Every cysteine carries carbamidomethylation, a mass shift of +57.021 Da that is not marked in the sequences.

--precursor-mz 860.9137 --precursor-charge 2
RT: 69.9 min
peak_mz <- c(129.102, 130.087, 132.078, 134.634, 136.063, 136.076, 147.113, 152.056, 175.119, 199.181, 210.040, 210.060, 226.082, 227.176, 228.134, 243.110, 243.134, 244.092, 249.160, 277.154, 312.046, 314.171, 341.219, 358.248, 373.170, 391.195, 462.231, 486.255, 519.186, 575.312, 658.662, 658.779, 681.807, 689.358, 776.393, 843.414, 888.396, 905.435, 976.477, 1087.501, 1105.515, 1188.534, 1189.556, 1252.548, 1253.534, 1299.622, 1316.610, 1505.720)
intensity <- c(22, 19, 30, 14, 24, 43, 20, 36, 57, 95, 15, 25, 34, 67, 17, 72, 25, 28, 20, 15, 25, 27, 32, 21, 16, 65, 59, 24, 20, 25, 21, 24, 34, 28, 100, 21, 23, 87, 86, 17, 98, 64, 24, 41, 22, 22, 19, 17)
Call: LLNQM[Oxidation]EAESNLASER - 99%
Modifications: oxidation on M5
Elemental formula: C69H117N21O28S
Calculated monoisotopic mass: 1719.8098 Da
Explained intensity: 59%
Bond coverage: 12 of 14
Protein's organism: Caenorhabditis elegans
Ion assignments:
mz,ion
175.119,y1 +R
391.195,y3 +SE
462.231,y4 +A
575.312,y5 +L
689.358,y6 +N
776.393,y7 +S
905.435,y8 +E
976.477,y9 +A
1105.515,y10 +E
1252.548,y11 +M[Oxidation]
227.176,b2 +LL
341.219,b3 +N
1087.501,y10-18
1316.610,y12-64
681.807,y12-18^2
199.181,a2
228.134,LN internal
243.110,NQ internal
519.186,NQM[Oxidation]E internal

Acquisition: The study's record names Caenorhabditis elegans and Homo sapiens. Proteins were digested with trypsin. Acquired on Q Exactive HF with HCD.